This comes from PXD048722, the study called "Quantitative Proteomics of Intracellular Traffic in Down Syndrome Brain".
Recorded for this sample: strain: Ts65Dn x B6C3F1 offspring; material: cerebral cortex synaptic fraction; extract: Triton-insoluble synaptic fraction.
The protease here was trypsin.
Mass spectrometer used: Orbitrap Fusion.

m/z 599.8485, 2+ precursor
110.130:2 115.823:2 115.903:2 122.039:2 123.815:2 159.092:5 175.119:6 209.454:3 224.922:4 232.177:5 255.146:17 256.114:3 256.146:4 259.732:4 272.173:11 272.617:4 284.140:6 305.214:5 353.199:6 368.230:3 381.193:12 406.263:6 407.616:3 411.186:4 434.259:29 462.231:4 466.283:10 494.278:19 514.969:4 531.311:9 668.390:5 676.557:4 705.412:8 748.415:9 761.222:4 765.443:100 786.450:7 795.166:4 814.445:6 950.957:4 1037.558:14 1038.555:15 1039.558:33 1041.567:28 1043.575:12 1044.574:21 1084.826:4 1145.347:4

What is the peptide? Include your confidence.
1. (+304.21)-EPPWLPR (high)

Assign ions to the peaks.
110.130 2 ?
115.823 2 ?
115.903 2 ?
122.039 2 ?
123.815 2 ?
159.092 5 Imm-W
175.119 6 y1
209.454 3 ?
224.922 4 ?
232.177 5 ?
255.146 17 y2-NH3
256.114 3 ?
256.146 4 internal-PW-CO
259.732 4 ?
272.173 11 y2
272.617 4 ?
284.140 6 internal-PW
305.214 5 intact tag
353.199 6 ?
368.230 3 y3-NH3
381.193 12 internal-PPW
406.263 6 a1
407.616 3 ?
411.186 4 ?
434.259 29 b1
462.231 4 ?
466.283 10 ?
494.278 19 internal-PPWL
514.969 4 ?
531.311 9 b2
668.390 5 y5
676.557 4 ?
705.412 8 ?
748.415 9 y6-NH3
761.222 4 ?
765.443 100 y6
786.450 7 a4
795.166 4 ?
814.445 6 b4
950.957 4 ?
1037.558 14 ?
1038.555 15 ?
1039.558 33 ?
1041.567 28 ?
1043.575 12 ?
1044.574 21 ?
1084.826 4 ?
1145.347 4 ?

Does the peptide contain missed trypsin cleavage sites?
No missed sites.

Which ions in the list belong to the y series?
y1, y2, y5 and y6.